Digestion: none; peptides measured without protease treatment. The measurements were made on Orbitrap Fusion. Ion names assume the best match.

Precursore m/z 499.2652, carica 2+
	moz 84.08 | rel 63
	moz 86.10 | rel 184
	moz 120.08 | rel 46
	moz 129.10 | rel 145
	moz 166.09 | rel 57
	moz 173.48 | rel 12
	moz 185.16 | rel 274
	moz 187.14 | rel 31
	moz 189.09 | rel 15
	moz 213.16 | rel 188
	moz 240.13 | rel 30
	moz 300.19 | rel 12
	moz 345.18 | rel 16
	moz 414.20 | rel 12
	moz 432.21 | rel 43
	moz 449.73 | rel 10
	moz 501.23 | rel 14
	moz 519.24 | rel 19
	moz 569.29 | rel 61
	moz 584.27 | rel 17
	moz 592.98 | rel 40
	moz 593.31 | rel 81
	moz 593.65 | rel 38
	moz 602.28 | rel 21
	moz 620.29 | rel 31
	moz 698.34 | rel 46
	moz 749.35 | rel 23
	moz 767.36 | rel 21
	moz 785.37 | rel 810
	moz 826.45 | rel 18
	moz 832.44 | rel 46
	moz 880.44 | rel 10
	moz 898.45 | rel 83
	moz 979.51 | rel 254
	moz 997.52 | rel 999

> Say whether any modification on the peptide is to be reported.
No, nothing to report.

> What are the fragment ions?
84.08 (immonium K-17), 86.10 (immonium L/I), 120.08 (immonium F), 166.09 (y1), 185.16 (a2), 189.09 (internal-ST), 213.16 (b2), 300.19 (b3), 345.18 (internal-SEK), 432.21 (internal-SEKS), 449.73 (y8(2+)), 569.29 (y5), 698.34 (y6), 767.36 (y7-18), 785.37 (y7), 832.44 (b8), 880.44 (y8-18), 898.45 (y8), 997.52 (p)

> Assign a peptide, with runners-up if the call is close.
VLSEKSSTF [0.99]

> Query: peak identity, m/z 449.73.
Peak at m/z 449.73, assigned y8(2+): the last 8 residues (LSEKSSTF), charge 2+.